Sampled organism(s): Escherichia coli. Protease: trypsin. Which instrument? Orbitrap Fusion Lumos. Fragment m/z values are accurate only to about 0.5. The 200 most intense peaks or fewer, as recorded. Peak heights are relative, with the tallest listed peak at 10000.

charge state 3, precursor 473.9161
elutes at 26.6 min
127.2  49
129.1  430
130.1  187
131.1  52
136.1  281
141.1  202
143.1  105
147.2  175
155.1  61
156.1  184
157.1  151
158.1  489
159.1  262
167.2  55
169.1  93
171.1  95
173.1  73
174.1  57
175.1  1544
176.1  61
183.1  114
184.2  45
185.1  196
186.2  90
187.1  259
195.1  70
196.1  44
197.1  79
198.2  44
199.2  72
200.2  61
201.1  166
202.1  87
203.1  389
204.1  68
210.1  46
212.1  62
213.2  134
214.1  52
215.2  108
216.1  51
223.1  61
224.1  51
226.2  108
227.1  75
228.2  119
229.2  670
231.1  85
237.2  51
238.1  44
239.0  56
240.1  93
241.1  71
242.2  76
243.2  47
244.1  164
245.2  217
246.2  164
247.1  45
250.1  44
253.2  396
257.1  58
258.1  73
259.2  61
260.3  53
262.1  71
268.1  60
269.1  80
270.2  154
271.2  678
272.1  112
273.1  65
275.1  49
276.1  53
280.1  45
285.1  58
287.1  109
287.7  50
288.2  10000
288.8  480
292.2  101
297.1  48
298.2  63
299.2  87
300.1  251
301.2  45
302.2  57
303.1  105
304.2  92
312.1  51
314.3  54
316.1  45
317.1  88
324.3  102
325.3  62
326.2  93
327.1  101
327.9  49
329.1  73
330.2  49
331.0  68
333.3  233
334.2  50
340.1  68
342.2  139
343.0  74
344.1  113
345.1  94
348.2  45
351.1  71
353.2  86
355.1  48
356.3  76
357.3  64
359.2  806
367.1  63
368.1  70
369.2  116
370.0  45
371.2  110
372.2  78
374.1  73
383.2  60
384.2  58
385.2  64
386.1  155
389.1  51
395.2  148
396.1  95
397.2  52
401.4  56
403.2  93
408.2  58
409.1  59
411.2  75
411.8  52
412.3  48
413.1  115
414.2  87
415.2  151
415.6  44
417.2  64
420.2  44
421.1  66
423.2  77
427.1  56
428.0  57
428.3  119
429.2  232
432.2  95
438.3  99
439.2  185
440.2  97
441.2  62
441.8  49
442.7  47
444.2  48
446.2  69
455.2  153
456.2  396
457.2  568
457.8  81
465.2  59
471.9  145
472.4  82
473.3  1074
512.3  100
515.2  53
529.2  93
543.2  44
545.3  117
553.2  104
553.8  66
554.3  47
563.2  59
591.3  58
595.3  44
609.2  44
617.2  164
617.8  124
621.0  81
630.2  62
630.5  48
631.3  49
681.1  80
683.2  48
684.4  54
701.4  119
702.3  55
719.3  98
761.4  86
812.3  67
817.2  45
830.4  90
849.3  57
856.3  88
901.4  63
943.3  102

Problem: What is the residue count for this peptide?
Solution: Length: 13 residues.

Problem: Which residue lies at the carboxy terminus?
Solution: R = arginine.

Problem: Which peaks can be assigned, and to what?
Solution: 136.1 [immonium Y], 175.1 [y(1)], 187.1 [b(2)], 333.3 [y(3)], 429.2 [b(8)-H2O 2+]

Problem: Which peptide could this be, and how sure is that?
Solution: GEGAYLKRPDGTR (near certain, 99%)

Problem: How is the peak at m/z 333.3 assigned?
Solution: The signal at m/z 333.3 corresponds to y(3), namely the last 3 residues (GTR), charge 1+.

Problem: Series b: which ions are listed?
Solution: b2.